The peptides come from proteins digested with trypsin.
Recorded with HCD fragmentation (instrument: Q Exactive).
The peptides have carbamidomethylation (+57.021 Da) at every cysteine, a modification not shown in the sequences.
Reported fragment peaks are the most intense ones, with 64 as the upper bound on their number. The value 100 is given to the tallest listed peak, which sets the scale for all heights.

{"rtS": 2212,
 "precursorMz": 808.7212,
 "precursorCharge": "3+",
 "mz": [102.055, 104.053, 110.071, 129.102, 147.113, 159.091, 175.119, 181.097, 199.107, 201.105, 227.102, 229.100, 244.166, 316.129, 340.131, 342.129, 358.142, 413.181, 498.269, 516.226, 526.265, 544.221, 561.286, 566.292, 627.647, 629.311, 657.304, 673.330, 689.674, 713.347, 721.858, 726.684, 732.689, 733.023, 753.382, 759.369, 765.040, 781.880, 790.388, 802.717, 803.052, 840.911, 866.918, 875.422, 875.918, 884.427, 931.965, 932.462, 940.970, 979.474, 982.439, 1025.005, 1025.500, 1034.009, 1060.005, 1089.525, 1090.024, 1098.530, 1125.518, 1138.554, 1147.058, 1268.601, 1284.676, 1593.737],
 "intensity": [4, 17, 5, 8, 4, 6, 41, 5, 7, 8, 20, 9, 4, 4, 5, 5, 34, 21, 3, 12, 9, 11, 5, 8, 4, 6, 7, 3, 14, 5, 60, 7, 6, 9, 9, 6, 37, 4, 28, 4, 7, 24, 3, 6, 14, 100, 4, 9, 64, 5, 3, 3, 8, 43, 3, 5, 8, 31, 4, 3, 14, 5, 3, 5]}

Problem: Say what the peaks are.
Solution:
- 175.119: y1 +R
- 566.292: y4 +YLD
- 561.286: y9 2+
- 673.330: y11 2+ +SH
- 721.858: y12 2+ +P
- 790.388: y13 2+ +H
- 840.911: y14 2+ +T
- 884.427: y15 2+ +S
- 940.970: y16 2+ +L
- 1034.009: y17 2+ +W
- 689.674: y17 3+
- 1098.530: y18 2+ +E
- 732.689: y18 3+
- 1147.058: y19 2+ +P
- 765.040: y19 3+
- 229.100: b2 +MP
- 358.142: b3 +E
- 544.221: b4 +W
- 657.304: b5 +L
- 982.439: b8 +STH
- 1125.518: b19 2+
- 713.347: y12-NH3 2+
- 781.880: y13-NH3 2+
- 875.422: y15-H2O 2+
- 875.918: y15-NH3 2+
- 931.965: y16-H2O 2+
- 932.462: y16-NH3 2+
- 1025.005: y17-H2O 2+
- 1025.500: y17-NH3 2+
- 1089.525: y18-H2O 2+
- 1090.024: y18-NH3 2+
- 340.131: b3-H2O
- 201.105: a2
- 516.226: a4
- 629.311: a5
- 802.717: precursor-H2O 3+
- 803.052: precursor-NH3 3+
- 199.107: int. PE-CO
- 227.102: int. PE
- 316.129: int. EW
- 413.181: int. PEW
- 526.265: int. PEWL
- 102.055: Imm-E
- 104.053: Imm-M
- 110.071: Imm-H
- 159.091: Imm-W
- 733.023: y18 3+ isotope

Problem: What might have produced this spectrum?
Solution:
1) MPEWLSTHPSHGNRVEYLDR, probability 99%